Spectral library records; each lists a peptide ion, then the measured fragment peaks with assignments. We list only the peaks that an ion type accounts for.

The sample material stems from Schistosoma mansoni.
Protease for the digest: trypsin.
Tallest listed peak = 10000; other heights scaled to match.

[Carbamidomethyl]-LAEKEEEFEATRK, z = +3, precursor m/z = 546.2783
120.081; 2673 imm(F)
129.102; 3308 y1-H2O
130.086; 181 y1-NH3
143.118; 10000 a1
147.113; 303 y1
173.092; 264 int AT
214.155; 1990 a2
240.134; 1017 int EK-H2O
242.150; 532 b2
249.124; 276 int EF-CO
258.145; 285 int EK
277.118; 142 int EF
303.214; 225 y2
369.177; 287 int EKE-H2O
371.193; 367 b3
387.188; 346 int EKE
388.135; 146 int EEE
404.261; 593 y3
458.228; 479 int AEKE
475.300; 3328 y4
586.329; 358 y5-H2O
604.342; 2617 y5
610.319; 157 b5-H2O
751.411; 2610 y6
757.371; 216 b6
862.442; 246 y7-H2O
880.452; 1077 y7
886.412; 490 b7
991.482; 235 y8-H2O
1009.499; 1698 y8
1120.521; 607 y9-H2O
1138.539; 2428 y9
1266.634; 330 y10
1466.712; 892 y12
Confidence in the match: 0.90